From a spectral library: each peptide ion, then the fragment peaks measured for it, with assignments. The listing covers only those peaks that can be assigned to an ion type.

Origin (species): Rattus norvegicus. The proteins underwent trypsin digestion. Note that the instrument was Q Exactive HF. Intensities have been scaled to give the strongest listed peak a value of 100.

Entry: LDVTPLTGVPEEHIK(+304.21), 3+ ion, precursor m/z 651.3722
110.071 27 immonium H
183.149 15 int(PL-CO)
199.108 4 int(TP)
201.123 13 a2
211.144 8 int(PL)
229.118 17 b2
305.214 10 tag ion
312.192 6 int(TPL)
316.150 6 int(DVT)
328.187 6 b3
369.214 12 int(PLTG)
429.235 5 b4
451.320 49 y1
468.282 6 int(PLTGV)
493.204 6 int(PEEH)
564.404 22 y2
606.288 5 int(PEEHI)
701.463 18 y3
830.504 10 y4
959.548 4 y5
1038.591 4 y6-H2O
1056.601 100 y6
1212.689 7 y8
1313.739 19 y9
1426.825 7 y10
1523.875 12 y11
Confidence in the match: confident, 99%

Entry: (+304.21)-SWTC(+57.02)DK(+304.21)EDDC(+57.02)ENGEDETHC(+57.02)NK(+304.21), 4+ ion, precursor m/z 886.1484
110.071 47 immonium H
305.214 17 tag ion
451.319 22 y1
565.363 48 y2
725.393 100 y3
862.452 81 y4
954.430 34 b5
963.500 35 y5
1092.543 19 y6
1386.733 19 b6
1507.674 15 y10
1515.774 20 b7
1630.801 39 b8
1745.827 47 b9
1796.748 20 y12
1905.859 16 b10
2034.904 26 b11
2148.942 22 b12
2205.963 15 b13
2335.010 21 b14
2432.021 18 b15-H2O
2450.033 40 b15
2579.080 34 b16
2588.146 20 y16
2662.108 26 b17-H2O
Confidence in the match: confident, 99%

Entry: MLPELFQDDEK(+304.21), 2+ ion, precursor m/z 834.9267
120.081 25 immonium F
199.108 26 int(PE-CO)
217.137 27 a2
227.103 100 int(PE)
245.132 9 b2
276.134 6 int(FQ)
305.214 16 tag ion
340.186 67 int(LPE)
451.320 53 y1
471.227 9 b4
487.255 11 int(PELF)
562.352 8 y2-H2O
580.362 32 y2
695.390 37 y3
810.416 66 y4
920.463 11 y5-H2O
921.448 24 y5-NH3
938.474 50 y5
1085.543 60 y6
1198.628 21 y7
1327.671 6 y8
1424.723 31 y9
Confidence in the match: confident, 99%